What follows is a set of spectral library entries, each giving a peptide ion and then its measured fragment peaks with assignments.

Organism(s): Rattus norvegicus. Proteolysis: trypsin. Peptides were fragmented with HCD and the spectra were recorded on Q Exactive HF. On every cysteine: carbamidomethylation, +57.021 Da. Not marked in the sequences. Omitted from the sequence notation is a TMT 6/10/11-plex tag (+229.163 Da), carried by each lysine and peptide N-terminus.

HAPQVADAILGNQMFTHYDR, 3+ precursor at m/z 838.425
474.332; 100
230.170; 90 [intact tag]
474.759; 83 [b7++]
473.329; 72
376.276; 71
510.277; 58 [b8++]
572.398; 41
1518.849; 41
829.479; 39
332.193; 30 [b4++]
301.208; 29
759.413; 28
1517.847; 26
1268.550; 25 [y10]
438.267; 21 [b2]
430.250; 21
1105.615; 20
1132.640; 18 [b9]
1381.631; 17 [y11]
635.369; 16
381.726; 16 [b5++]
1019.548; 16 [b8]
414.292; 15
393.233; 15
175.119; 15 [y1]
916.565; 14
691.317; 14 [y5]
629.384; 14
217.191; 14
505.319; 14
992.530; 14
933.511; 13
543.336; 13
546.382; 13
716.491; 13
742.469; 13
1042.635; 12
969.426; 12 [y7]
942.555; 12
733.428; 12
489.360; 11
1171.681; 11
273.212; 11
1375.767; 11
634.359; 11
828.979; 11
1300.701; 10
501.327; 10
807.447; 10
663.379; 10 [b4]
367.229; 9 [b1]
706.397; 9
813.509; 9
948.504; 9 [b7]
417.246; 9 [b6++]
1446.816; 9
959.484; 9
1516.850; 9
1262.683; 9
870.564; 8
862.473; 8
1301.724; 8
971.614; 8
590.266; 7 [y4]
Confidence: confident

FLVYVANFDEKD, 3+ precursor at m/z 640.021
752.456; 100 [b4]
589.391; 77 [b3]
120.081; 72 [imm(F)]
136.076; 68 [imm(Y)]
376.276; 60
230.171; 57 [intact tag]
735.373; 46 [y4]
491.304; 36 [y2]
851.527; 31 [b5]
620.348; 31 [y3]
112.076; 26
490.322; 23 [b2]
732.385; 20
475.346; 18
731.377; 17
882.437; 16 [y5]
602.336; 15 [y3-H2O]
922.561; 15 [b6]
358.213; 14
845.461; 14
527.378; 14
631.322; 13
102.056; 12 [imm(E)]
447.313; 12
996.489; 11 [y6]
862.493; 11
159.092; 11
698.445; 10
186.088; 10 [internal AN]
819.398; 10
892.450; 9
530.313; 9
1036.610; 9 [b7]
343.256; 9
1067.518; 8 [y7]
633.395; 8
618.290; 8
844.465; 8
1050.500; 8 [y7-NH3]
923.577; 8
457.300; 8
175.119; 8
489.362; 8
234.124; 8
377.234; 8 [b1]
110.072; 7
604.384; 7
217.134; 7
1115.591; 7
271.141; 7
278.114; 6
861.483; 6
263.103; 6 [internal FD]
701.403; 6
376.731; 6
487.310; 6 [internal EK]
979.457; 6 [y6-NH3]
588.423; 6
528.337; 6
570.381; 6
671.430; 6
211.144; 6
730.402; 5
414.291; 5
Confidence: confident